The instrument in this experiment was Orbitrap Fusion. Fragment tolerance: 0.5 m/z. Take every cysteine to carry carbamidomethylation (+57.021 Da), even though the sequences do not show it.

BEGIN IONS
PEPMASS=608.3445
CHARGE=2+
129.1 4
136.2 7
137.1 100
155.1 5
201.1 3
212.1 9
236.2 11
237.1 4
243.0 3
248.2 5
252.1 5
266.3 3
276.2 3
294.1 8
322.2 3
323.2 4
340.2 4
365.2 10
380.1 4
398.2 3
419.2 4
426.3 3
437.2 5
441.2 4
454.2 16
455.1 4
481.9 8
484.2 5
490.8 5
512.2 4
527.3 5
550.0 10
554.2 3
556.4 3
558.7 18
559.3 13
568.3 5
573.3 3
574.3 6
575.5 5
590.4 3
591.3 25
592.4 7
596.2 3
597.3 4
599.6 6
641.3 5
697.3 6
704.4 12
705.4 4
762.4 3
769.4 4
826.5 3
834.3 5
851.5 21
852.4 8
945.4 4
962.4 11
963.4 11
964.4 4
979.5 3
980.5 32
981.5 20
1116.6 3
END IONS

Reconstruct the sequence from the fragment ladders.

With m/z 608.3445 and charge 2+, the precursor has a neutral mass of 1214.674 Da.

Reading from the C-terminal end, the y series starts at water plus a proton (19.018):
y? 155.1: +136.1 = an unassigned stretch
y? 212.1: +57.0 = G
y? 340.2: +128.1 = K/Q
y? 454.2: +114.0 = N
y? 591.3: +137.1 = H
y? 704.4: +113.1 = L/I
y? 851.5: +147.1 = F
y? 980.5: +129.0 = E
y? 1116.6: +136.1 = an unassigned stretch
Delta mass, final y ion to intact peptide (MH+): 99.1 = V

b series from the N-terminal end, starting value H+ (1.007):
b? 236.2: +235.2 = an unassigned stretch
b? 365.2: +129.0 = E
b? 512.2: +147.0 = F
b? 762.4: +250.2 = a mass that would fit H + L/I, or S + Y

Reading, N- to C-terminus: V<gap 136.1>EFLHN(K/Q)G<gap 136.1> (unresolved stretches are given as masses). I and L are not distinguished.

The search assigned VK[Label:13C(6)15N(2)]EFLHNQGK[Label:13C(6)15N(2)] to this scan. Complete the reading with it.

136.1 = K[Label:13C(6)15N(2)] (calculated 136.109)
136.1 = K[Label:13C(6)15N(2)] (calculated 136.109)
Peptide mass: 1214.674 Da (calculated).

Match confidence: very strong, 99%
Peak annotations:
y1	155.1
y2	212.1
y3	340.2
y4	454.2
y5	591.3
y6	704.4
y7	851.5
y7++	426.3
y8	980.5
y8++	490.8
y9	1116.6
y9++	558.7
b2	236.2
b3	365.2
b4	512.2
b6	762.4
y1-H2O	137.1
y3-H2O	322.2
y3-NH3	323.2
y4-NH3	437.2
y5-H2O	573.3
y5-NH3	574.3
y8-H2O	962.4
y8-H2O++	481.9
y9-H2O++	550.0
y4 iso1	455.1
y5 iso1	592.4
y6 iso1	705.4
y7 iso1	852.4
y8 iso1	981.5